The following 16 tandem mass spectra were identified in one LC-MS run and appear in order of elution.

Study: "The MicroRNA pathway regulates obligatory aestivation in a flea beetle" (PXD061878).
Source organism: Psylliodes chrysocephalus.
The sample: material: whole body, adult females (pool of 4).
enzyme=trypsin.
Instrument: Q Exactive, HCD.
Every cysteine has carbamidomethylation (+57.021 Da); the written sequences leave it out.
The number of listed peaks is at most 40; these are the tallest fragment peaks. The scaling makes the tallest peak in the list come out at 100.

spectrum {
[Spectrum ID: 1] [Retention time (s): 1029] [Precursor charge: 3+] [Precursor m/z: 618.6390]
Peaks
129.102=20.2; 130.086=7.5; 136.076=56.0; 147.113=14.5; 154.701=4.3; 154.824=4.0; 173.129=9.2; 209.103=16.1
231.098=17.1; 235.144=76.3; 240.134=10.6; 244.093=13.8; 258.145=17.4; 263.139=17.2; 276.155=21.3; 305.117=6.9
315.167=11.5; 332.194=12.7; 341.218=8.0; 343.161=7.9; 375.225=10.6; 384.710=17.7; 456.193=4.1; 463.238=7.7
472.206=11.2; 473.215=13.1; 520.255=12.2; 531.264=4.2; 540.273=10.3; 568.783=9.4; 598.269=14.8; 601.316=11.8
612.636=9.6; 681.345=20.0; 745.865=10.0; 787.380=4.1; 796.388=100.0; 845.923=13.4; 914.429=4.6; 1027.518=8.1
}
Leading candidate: YVTEIEKEKEEEAEK
Certainty: 90%
Fragment matches: 796.388 -> y13++, 235.144 -> a2+, 136.076 -> immonium Y, 276.155 -> y2+, 129.102 -> y1-H2O+, 681.345 -> y11++, 258.145 -> y2-H2O+, 263.139 -> b2+, 231.098 -> TE internal, 147.113 -> y1+, 845.923 -> y14++, 745.865 -> y12++, 612.636 -> prec-H2O+++, 130.086 -> y1-NH3+, 531.264 -> y13+++, 787.380 -> y13-H2O++

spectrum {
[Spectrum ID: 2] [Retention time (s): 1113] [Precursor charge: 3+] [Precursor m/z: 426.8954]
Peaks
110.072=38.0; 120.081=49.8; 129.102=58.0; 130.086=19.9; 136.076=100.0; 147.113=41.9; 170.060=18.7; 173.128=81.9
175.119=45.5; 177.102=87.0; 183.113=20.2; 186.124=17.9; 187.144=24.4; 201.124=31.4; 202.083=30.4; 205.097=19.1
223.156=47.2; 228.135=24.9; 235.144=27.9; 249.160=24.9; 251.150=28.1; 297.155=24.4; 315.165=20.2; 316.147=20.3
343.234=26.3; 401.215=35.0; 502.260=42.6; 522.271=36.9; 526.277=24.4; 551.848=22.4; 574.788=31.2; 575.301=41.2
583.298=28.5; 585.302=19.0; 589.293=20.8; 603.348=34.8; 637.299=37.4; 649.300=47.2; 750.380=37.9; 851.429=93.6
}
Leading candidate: INSITLDSCKK
Certainty: 99%
Fragment matches: 851.429 -> y7+, 129.102 -> y1-H2O+, 147.113 -> y1+, 750.380 -> y6+, 637.299 -> y5+, 522.271 -> y4+, 574.788 -> y10-NH3++, 583.298 -> y10++, 228.135 -> b2+, 526.277 -> y9++, 297.155 -> b3-H2O+, 315.165 -> b3+, 130.086 -> y1-NH3+

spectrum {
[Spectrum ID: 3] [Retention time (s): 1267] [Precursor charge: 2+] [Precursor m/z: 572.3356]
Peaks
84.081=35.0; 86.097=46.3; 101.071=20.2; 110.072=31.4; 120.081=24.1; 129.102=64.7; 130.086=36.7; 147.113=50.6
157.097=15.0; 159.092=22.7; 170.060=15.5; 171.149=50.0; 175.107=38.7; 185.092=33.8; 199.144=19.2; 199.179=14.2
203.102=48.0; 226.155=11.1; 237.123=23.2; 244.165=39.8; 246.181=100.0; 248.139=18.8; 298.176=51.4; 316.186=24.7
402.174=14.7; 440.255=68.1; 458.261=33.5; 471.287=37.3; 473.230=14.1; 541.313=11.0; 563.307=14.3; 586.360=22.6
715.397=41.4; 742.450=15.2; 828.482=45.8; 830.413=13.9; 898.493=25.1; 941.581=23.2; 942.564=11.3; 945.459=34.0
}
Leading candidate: TTLLEKPDVK
Certainty: 99%
Fragment matches: 246.181 -> y2+, 440.255 -> y4-H2O+, 129.102 -> y1-H2O+, 298.176 -> b3-H2O+, 147.113 -> y1+, 203.102 -> b2+, 86.097 -> immonium L/I, 828.482 -> y7+, 715.397 -> y6+, 175.107 -> a2+, 471.287 -> y8++, 130.086 -> y1-NH3+, 84.081 -> immonium K-NH3, 185.092 -> b2-H2O+, 458.261 -> y4+, 898.493 -> b8+, 316.186 -> b3+, 586.360 -> y5+, 226.155 -> KP internal

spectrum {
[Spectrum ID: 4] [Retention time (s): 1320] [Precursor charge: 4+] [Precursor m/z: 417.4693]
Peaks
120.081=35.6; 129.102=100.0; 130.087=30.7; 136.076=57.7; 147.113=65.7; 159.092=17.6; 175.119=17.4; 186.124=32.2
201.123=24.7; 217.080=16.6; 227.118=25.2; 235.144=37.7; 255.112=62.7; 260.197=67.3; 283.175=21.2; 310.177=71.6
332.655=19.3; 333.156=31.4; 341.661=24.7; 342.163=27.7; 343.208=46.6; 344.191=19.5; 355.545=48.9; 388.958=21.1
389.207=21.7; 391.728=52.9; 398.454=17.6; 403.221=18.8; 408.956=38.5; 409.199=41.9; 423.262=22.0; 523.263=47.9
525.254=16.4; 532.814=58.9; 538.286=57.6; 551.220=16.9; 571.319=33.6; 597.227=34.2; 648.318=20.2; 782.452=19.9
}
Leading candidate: NPFDEPGKPGRPDLK
Certainty: 90%
Fragment matches: 129.102 -> y1-H2O+, 260.197 -> y2+, 147.113 -> y1+, 532.814 -> y10++, 391.728 -> y7++, 355.545 -> y10+++, 523.263 -> PGRPD internal, 120.081 -> immonium F, 130.087 -> y1-NH3+, 389.207 -> y14++++ isotope, 283.175 -> PGK internal, 388.958 -> y14++++, 782.452 -> y7+

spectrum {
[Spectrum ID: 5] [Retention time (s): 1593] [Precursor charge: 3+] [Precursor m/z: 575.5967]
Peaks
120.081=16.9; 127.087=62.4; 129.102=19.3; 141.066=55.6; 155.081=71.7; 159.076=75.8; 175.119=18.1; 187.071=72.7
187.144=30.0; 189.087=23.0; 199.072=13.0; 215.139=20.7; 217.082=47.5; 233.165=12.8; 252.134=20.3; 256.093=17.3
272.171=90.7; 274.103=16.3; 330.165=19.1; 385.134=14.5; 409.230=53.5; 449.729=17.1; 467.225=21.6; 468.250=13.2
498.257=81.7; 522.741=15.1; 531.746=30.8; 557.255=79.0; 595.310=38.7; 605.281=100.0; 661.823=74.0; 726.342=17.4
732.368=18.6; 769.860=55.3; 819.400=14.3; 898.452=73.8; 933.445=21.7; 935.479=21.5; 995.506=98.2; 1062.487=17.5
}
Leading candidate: GESELFENSHWHPR
Certainty: 99%
Fragment matches: 605.281 -> y9++, 272.171 -> y2+, 159.076 -> a2+, 661.823 -> y10++, 187.071 -> b2+, 769.860 -> y12++, 409.230 -> y3+, 217.082 -> ES internal, 595.310 -> y4+, 531.746 -> y8++, 189.087 -> ES-CO internal, 933.445 -> y7+, 467.225 -> y7++, 330.165 -> SEL internal, 732.368 -> y5+, 175.119 -> y1+, 1062.487 -> y8+, 726.342 -> y11++, 256.093 -> b3-H2O+, 120.081 -> immonium F, 274.103 -> b3+, 522.741 -> y8-H2O++, 385.134 -> b4-H2O+, 819.400 -> y6+, 199.072 -> ES-H2O internal

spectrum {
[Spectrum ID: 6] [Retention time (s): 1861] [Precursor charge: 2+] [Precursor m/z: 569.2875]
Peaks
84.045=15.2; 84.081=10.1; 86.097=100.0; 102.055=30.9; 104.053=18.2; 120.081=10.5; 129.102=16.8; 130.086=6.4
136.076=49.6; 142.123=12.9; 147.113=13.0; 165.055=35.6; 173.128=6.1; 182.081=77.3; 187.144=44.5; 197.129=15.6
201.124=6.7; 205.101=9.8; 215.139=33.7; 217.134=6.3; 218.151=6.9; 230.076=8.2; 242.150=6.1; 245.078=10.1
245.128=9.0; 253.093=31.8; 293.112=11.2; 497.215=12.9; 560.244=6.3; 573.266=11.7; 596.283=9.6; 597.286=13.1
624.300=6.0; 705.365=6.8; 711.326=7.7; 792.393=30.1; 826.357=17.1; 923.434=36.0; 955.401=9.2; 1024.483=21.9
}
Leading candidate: ITMSENMLAK
Certainty: 99%
Fragment matches: 86.097 -> immonium L/I, 187.144 -> a2+, 923.434 -> y8+, 215.139 -> b2+, 102.055 -> immonium E, 792.393 -> y7+, 1024.483 -> y9+, 104.053 -> immonium M, 129.102 -> y1-H2O+, 197.129 -> b2-H2O+, 84.045 -> immonium E-H2O, 147.113 -> y1+, 84.081 -> immonium K-NH3, 218.151 -> y2+, 705.365 -> y6+, 201.124 -> y2-NH3+, 130.086 -> y1-NH3+

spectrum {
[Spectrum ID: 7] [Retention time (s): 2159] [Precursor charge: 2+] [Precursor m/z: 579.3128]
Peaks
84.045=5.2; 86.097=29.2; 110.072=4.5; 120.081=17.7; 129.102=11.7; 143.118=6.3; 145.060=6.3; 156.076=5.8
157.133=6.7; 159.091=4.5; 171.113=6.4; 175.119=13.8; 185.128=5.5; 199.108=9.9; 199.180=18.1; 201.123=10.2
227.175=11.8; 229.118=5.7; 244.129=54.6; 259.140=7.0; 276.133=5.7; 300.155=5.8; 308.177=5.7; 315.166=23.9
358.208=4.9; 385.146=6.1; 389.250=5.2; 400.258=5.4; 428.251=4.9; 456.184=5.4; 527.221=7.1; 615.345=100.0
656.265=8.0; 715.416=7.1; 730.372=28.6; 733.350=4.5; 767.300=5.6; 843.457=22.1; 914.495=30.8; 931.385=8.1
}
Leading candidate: SGVALDPETLR
Certainty: 99%
Fragment matches: 615.345 -> y5+, 244.129 -> b3+, 914.495 -> y8+, 86.097 -> immonium L/I, 730.372 -> y6+, 315.166 -> b4+, 843.457 -> y7+, 175.119 -> y1+, 201.123 -> LD-CO internal, 157.133 -> AL-CO internal, 171.113 -> VA internal, 145.060 -> b2+, 143.118 -> VA-CO internal, 300.155 -> ALD internal, 229.118 -> LD internal, 308.177 -> y5++, 185.128 -> AL internal, 400.258 -> a5+, 84.045 -> immonium E-H2O, 389.250 -> y3+, 428.251 -> b5+

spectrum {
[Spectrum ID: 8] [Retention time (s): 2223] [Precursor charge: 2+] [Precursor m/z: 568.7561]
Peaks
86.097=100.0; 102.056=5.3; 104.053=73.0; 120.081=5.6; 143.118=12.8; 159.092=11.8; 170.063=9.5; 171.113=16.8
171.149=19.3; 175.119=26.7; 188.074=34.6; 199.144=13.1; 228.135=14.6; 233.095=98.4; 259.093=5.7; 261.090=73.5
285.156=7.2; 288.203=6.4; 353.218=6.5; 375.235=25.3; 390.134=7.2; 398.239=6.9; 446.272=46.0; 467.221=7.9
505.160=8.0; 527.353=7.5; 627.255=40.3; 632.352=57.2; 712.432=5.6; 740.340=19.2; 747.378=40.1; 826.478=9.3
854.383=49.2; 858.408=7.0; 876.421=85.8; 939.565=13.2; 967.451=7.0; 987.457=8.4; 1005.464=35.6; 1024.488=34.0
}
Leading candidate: MEEDWASLR
Certainty: 99%
Fragment matches: 86.097 -> immonium L/I, 233.095 -> a2+, 876.421 -> y7+, 261.090 -> b2+, 104.053 -> immonium M, 632.352 -> y5+, 446.272 -> y4+, 747.378 -> y6+, 1005.464 -> y8+, 175.119 -> y1+, 375.235 -> y3+, 159.092 -> immonium W, 987.457 -> y8-H2O+, 505.160 -> b4+, 390.134 -> b3+, 858.408 -> y7-H2O+, 288.203 -> y2+, 259.093 -> EE internal, 102.056 -> immonium E

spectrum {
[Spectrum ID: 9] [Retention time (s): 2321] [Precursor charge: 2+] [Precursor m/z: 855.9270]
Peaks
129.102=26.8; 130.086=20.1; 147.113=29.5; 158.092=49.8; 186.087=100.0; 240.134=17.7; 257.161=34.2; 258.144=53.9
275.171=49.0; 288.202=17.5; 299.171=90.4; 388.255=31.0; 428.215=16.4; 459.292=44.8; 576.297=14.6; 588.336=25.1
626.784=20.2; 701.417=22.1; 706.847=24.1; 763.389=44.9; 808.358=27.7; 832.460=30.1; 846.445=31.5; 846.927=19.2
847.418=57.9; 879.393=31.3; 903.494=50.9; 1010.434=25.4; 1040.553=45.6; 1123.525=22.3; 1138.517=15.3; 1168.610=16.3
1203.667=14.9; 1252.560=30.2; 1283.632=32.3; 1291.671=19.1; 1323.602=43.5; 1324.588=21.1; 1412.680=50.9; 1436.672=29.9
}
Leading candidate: NAIEDQHAMLEALQK
Certainty: 99%
Fragment matches: 186.087 -> b2+, 299.171 -> b3+, 847.418 -> prec-NH3++, 258.144 -> y2-NH3+, 903.494 -> y8+, 1412.680 -> y12+, 158.092 -> a2+, 275.171 -> y2+, 1040.553 -> y9+, 763.389 -> y13++, 459.292 -> y4+, 1323.602 -> b12+, 257.161 -> y2-H2O+, 1283.632 -> y11+, 879.393 -> b8+, 388.255 -> y3+, 1252.560 -> b11+, 832.460 -> y7+, 1436.672 -> b13+, 147.113 -> y1+, 808.358 -> b7+, 129.102 -> y1-H2O+, 1010.434 -> b9+, 588.336 -> y5+, 706.847 -> y12++, 1123.525 -> b10+, 701.417 -> y6+, 626.784 -> b11++, 130.086 -> y1-NH3+, 846.927 -> prec-H2O++, 428.215 -> b4+, 1168.610 -> y10+, 576.297 -> y10-NH3++

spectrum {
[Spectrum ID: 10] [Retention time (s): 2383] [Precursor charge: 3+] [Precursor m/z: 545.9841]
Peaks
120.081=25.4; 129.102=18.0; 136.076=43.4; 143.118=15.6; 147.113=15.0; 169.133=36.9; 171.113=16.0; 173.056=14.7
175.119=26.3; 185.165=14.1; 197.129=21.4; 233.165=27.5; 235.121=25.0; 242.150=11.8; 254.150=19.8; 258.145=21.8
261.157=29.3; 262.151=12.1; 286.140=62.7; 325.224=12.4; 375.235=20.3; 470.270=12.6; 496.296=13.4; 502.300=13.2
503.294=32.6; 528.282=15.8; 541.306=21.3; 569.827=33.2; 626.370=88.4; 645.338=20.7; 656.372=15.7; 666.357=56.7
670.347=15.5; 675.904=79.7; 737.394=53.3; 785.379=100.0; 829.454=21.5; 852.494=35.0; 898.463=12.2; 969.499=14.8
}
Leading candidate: DGLVLFRPVHLQNK
Certainty: 99%
Fragment matches: 626.370 -> y10++, 675.904 -> y11++, 286.140 -> b3+, 569.827 -> y9++, 261.157 -> y2+, 120.081 -> immonium F, 258.145 -> a3+, 129.102 -> y1-H2O+, 147.113 -> y1+, 173.056 -> b2+, 496.296 -> y8++, 502.300 -> y4+
Looks chimeric with: RIEAAEDIAYQLSR (3+), giving 175.119 -> y1+, 262.151 -> y2+, 375.235 -> y3+, 470.270 -> b4+, 503.294 -> y4+, 541.306 -> b5+, 666.357 -> y5+, 737.394 -> y6+, 785.379 -> b7+, 898.463 -> b8+, 969.499 -> b9+

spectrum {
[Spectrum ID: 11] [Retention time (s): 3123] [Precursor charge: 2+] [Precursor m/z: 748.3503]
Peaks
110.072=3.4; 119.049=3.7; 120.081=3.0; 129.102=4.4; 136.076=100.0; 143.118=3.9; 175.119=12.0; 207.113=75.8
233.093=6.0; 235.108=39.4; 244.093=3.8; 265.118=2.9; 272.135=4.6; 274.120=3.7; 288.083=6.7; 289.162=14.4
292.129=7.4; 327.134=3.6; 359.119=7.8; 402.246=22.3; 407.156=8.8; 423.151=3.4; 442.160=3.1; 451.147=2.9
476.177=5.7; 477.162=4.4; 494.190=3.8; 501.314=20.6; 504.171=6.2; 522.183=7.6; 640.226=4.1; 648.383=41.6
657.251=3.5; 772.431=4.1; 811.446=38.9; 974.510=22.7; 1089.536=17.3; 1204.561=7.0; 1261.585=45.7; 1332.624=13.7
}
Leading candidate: YAGDDYYFVINR
Certainty: 99%
Fragment matches: 136.076 -> immonium Y, 207.113 -> a2+, 1261.585 -> y10+, 648.383 -> y5+, 235.108 -> b2+, 811.446 -> y6+, 974.510 -> y7+, 402.246 -> y3+, 501.314 -> y4+, 1089.536 -> y8+, 289.162 -> y2+, 1332.624 -> y11+, 175.119 -> y1+, 407.156 -> b4+, 359.119 -> AGDD internal, 522.183 -> b5+, 292.129 -> b3+, 1204.561 -> y9+, 288.083 -> GDD internal, 504.171 -> b5-H2O+, 272.135 -> y2-NH3+, 244.093 -> AGD internal, 494.190 -> a5+, 274.120 -> b3-H2O+, 327.134 -> YY internal, 442.160 -> DYY internal, 120.081 -> immonium F, 451.147 -> GDDY internal

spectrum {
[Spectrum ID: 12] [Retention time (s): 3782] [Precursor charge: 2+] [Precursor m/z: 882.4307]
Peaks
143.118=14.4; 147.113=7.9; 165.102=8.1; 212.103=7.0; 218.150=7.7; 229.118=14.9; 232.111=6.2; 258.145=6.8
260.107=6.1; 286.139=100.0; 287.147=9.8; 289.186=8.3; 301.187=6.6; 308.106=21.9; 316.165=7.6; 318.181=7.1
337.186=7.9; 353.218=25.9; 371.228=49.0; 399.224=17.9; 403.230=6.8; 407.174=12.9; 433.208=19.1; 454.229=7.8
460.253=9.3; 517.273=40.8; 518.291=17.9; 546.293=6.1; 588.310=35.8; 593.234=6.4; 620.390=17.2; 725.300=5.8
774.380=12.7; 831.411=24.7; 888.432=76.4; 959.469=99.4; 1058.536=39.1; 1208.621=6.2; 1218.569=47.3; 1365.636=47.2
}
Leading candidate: LDGIFCVAGGWAGGNAAK
Certainty: 99%
Fragment matches: 286.139 -> b3+, 959.469 -> y11+, 888.432 -> y10+, 371.228 -> a4+, 1218.569 -> y13+, 1365.636 -> y14+, 517.273 -> y6+, 1058.536 -> y12+, 588.310 -> y7+, 831.411 -> y9+, 308.106 -> FC internal, 433.208 -> DGIF internal, 399.224 -> b4+, 229.118 -> b2+, 407.174 -> FCV internal, 460.253 -> y5+, 289.186 -> y3+, 147.113 -> y1+, 218.150 -> y2+, 318.181 -> GIF internal, 258.145 -> a3+, 403.230 -> y4+, 232.111 -> CV-CO internal, 546.293 -> b5+, 260.107 -> CV internal

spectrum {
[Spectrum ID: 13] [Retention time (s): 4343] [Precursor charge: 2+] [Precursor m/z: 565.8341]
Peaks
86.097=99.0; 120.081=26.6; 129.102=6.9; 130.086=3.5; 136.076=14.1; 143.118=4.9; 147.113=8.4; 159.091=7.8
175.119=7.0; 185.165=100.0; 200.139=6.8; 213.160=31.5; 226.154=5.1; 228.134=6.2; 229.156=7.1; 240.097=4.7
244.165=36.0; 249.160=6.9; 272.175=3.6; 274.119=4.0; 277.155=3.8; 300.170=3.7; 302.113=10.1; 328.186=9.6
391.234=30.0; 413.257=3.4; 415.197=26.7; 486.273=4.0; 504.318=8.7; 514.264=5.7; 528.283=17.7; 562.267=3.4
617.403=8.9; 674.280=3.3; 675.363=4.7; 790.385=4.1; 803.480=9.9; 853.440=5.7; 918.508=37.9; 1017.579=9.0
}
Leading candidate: IVDWLIFPK
Certainty: 99%
Fragment matches: 185.165 -> a2+, 86.097 -> immonium L/I, 918.508 -> y7+, 244.165 -> y2+, 213.160 -> b2+, 391.234 -> y3+, 415.197 -> DWL internal, 120.081 -> immonium F, 528.283 -> DWLI internal, 302.113 -> DW internal, 803.480 -> y6+, 328.186 -> b3+, 1017.579 -> y8+, 617.403 -> y5+, 504.318 -> y4+, 147.113 -> y1+, 159.091 -> immonium W, 129.102 -> y1-H2O+, 514.264 -> b4+, 226.154 -> y2-H2O+, 274.119 -> DW-CO internal, 486.273 -> a4+, 300.170 -> WL internal, 272.175 -> WL-CO internal, 130.086 -> y1-NH3+, 413.257 -> WLI internal

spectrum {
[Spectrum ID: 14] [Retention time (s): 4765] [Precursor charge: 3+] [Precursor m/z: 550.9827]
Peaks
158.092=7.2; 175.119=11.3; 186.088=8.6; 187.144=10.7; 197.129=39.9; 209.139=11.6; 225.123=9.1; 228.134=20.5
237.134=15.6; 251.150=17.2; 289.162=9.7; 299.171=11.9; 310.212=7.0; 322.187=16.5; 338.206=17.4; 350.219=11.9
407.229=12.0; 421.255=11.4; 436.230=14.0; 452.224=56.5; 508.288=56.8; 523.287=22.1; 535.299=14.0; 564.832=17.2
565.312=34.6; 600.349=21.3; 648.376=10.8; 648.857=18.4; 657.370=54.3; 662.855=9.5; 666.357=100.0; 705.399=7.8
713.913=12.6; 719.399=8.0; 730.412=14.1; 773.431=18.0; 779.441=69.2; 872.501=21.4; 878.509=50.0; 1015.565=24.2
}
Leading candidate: [Gln->pyro-Glu]-QLLNALHVITLYNR
Certainty: 99%
Fragment matches: 666.357 -> y5+, 779.441 -> y6+, 508.288 -> y8++, 452.224 -> y3+, 657.370 -> y11++, 878.509 -> y7+, 197.129 -> a2+, 565.312 -> y4+, 1015.565 -> y8+, 523.287 -> b5+, 872.501 -> b8+, 600.349 -> y10++, 228.134 -> LN internal, 648.857 -> y11-NH3++, 773.431 -> b7+, 338.206 -> b3+, 564.832 -> y9++, 251.150 -> LH internal, 322.187 -> ALH internal, 237.134 -> HV internal, 436.230 -> NALH internal, 713.913 -> y12++, 299.171 -> LNA internal, 350.219 -> LHV internal, 209.139 -> HV-CO internal, 421.255 -> ALHV internal, 175.119 -> y1+, 289.162 -> y2+, 225.123 -> b2+, 186.088 -> NA internal, 705.399 -> y12-NH3++, 158.092 -> y1-NH3+, 310.212 -> a3+

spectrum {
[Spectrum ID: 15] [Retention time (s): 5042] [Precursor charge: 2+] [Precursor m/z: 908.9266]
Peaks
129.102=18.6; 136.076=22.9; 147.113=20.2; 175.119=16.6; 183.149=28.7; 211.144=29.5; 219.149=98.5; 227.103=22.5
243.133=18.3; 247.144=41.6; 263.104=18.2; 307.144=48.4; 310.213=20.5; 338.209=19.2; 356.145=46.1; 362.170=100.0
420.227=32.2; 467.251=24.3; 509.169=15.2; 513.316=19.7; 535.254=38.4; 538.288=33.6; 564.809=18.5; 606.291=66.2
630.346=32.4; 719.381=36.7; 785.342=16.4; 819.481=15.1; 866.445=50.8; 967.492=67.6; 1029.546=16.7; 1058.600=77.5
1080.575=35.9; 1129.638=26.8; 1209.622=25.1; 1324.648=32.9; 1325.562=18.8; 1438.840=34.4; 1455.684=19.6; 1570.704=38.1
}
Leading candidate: VFDMDELTFIADLCK
Certainty: 99%
Fragment matches: 362.170 -> b3+, 219.149 -> a2+, 967.492 -> y8+, 606.291 -> y5+, 866.445 -> y7+, 307.144 -> y2+, 247.144 -> b2+, 535.254 -> y4+, 1570.704 -> y13+, 719.381 -> y6+, 1080.575 -> y9+, 1324.648 -> y11+, 420.227 -> y3+, 1209.622 -> y10+, 147.113 -> y1+, 1455.684 -> y12+, 129.102 -> y1-H2O+, 243.133 -> EL internal, 263.104 -> FD internal, 509.169 -> FDMD internal

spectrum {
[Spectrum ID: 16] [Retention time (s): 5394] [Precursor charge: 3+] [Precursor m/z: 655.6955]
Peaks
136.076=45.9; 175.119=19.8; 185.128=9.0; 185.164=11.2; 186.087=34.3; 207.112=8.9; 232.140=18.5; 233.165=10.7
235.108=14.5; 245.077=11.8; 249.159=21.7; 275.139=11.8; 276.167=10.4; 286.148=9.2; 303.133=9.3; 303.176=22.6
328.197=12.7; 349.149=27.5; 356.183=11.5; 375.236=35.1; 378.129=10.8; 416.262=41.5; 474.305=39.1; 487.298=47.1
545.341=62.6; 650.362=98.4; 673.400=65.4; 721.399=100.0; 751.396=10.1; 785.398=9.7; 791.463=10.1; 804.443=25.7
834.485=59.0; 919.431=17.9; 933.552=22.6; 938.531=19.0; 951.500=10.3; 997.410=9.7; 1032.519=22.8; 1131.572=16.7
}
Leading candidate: ANYLCSPLLVIAYAIAGR
Certainty: 99%
Fragment matches: 721.399 -> y7+, 650.362 -> y6+, 834.485 -> y8+, 487.298 -> y5+, 136.076 -> immonium Y, 416.262 -> y4+, 186.087 -> b2+, 349.149 -> b3+, 1032.519 -> b9+, 933.552 -> y9+, 303.176 -> y3+, 175.119 -> y1+, 232.140 -> y2+, 919.431 -> b8+, 235.108 -> AY internal, 286.148 -> y3-NH3+, 185.128 -> IA internal, 207.112 -> AY-CO internal